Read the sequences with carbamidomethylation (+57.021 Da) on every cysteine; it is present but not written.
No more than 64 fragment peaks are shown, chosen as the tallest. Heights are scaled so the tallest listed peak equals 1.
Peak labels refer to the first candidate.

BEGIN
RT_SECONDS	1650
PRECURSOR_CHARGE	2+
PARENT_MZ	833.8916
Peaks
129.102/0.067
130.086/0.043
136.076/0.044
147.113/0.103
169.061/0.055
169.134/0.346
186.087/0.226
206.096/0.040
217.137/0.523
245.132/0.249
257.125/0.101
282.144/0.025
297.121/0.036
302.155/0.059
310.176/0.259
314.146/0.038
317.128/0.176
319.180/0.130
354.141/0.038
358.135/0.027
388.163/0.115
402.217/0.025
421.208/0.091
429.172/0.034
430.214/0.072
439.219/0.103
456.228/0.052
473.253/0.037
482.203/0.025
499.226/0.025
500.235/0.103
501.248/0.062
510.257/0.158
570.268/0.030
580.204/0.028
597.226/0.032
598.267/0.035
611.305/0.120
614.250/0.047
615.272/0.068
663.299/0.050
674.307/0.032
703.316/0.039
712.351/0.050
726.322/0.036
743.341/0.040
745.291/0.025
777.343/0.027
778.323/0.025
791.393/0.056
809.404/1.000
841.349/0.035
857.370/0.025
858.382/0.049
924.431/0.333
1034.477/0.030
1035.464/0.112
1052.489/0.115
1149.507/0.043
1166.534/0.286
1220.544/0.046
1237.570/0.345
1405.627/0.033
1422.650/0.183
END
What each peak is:
y_7	809.404
a_2	217.137
y_11	1237.570
y_8	924.431
y_10	1166.534
y_2	310.176
b_2	245.132
GQ internal	186.087
y_13	1422.650
MGQ internal	317.128
y_4	510.257
y_5	611.305
y_9	1052.489
MGQA internal	388.163
y_9-NH3	1035.464
y_3	439.219
y_1	147.113
PTTAE internal	500.235
GQA internal	257.125
y_3-H2O	421.208
b_4	430.214
y_1-H2O	129.102
b_5	501.248
b_3	302.155
y_7-H2O	791.393
PTTAEY internal	663.299
y_6	712.351
b_8	858.382
y_11-NH3	1220.544
Imm-Y	136.076
y_1-NH3	130.086
y_10-NH3	1149.507
y_13-NH3++	703.316
QAN internal	314.146
a_5	473.253
b_7-NH3	726.322
b_6-NH3	598.267
b_8-NH3	841.349
ANQD internal	429.172
y_13-NH3	1405.627
y_12-H2O++	674.307
y_9-H2O	1034.477
NQD internal	358.135
y_14++	777.343
a_4	402.217
Interpretation: IMGQANQDPTTAEYK
Confidence in the match: near certain, 99%
PTMs: none; Calculated mass: 1665.7668 Da; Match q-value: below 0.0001; Protein match: Amino acid ABC transporter (FRAAL3532, Q0RJY5); Neutral mass: 1665.769 Da; Order not fixed by the main ion series: none

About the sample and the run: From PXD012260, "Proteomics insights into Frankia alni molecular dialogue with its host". Source organism: Frankia alni ACN14a. The sample: strain: ACN14a. Digested with trypsin. The experiment used Q Exactive as its mass spectrometer.